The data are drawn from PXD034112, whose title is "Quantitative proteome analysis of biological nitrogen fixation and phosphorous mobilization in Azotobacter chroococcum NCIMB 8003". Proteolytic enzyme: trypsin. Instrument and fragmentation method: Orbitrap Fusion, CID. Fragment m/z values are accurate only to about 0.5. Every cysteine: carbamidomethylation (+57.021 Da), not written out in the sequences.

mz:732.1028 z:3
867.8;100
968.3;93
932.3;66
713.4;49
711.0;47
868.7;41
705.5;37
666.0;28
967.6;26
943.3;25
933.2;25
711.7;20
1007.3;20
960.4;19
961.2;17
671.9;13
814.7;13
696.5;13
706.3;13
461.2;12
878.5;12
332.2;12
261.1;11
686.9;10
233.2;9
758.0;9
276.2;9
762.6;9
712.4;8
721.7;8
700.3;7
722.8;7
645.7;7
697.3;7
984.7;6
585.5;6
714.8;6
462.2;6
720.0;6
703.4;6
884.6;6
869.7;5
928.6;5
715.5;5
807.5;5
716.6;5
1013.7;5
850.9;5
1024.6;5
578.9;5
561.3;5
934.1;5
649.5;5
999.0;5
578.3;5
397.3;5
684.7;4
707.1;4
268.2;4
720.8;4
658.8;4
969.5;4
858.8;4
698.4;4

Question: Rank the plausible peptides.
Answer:
1. M[Oxidation]LAEPLLIKRPLLEVGETR (99%)

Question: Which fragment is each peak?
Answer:
- y2 +TR, 276.2
- y5 +VGE, 561.3
- y9, 1013.7
- y10 2+ +R, 585.5
- y11 2+ +K, 649.5
- y13 2+ +LI, 762.6
- y15 2+ +PL, 867.8
- y16 2+ +E, 932.3
- y17 2+ +A, 967.6
- b2 +M[Oxidation]L, 261.1
- b3 +A, 332.2
- b4 +E, 461.2
- b12 2+, 696.5
- b17 2+, 960.4
- a2, 233.2

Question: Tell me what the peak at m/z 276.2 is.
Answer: The peak at m/z 276.2 comes from y2, that is, the last 2 residues (TR), charge 1+.

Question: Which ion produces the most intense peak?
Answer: m/z 867.8 is assigned as y15 2+, that is, the last 15 residues (PLLIKRPLLEVGETR), charge 2+.